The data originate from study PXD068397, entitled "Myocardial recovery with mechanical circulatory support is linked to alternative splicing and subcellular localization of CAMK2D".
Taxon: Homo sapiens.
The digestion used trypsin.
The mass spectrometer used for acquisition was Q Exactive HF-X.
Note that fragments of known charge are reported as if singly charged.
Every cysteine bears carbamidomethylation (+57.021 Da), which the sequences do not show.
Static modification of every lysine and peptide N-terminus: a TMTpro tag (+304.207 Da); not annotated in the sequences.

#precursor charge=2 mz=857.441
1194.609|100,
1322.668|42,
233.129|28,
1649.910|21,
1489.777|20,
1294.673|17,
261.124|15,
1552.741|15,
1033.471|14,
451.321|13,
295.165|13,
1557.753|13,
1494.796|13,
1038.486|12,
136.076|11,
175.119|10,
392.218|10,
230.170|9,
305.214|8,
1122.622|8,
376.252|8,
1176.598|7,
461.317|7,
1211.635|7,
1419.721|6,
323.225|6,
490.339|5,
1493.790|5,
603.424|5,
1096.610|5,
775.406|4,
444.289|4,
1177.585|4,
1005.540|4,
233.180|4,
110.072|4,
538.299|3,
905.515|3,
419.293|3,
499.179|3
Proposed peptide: RW(+15.99)ELSSDQPYL (0.70)
Neutral mass: 1712.867 Da
Peaks accounted for: 136.076 -> immonium Y, 233.129 -> int(PY-CO), 261.124 -> int(PY), 295.165 -> y(2), 305.214 -> cleaved tag, 392.218 -> y(3), 461.317 -> b(1), 775.406 -> b(3)-NH3, 905.515 -> b(4), 1176.598 -> b(7)-H2O, 1177.585 -> b(7)-NH3, 1194.609 -> b(7), 1294.673 -> a(8), 1322.668 -> b(8), 1419.721 -> b(9)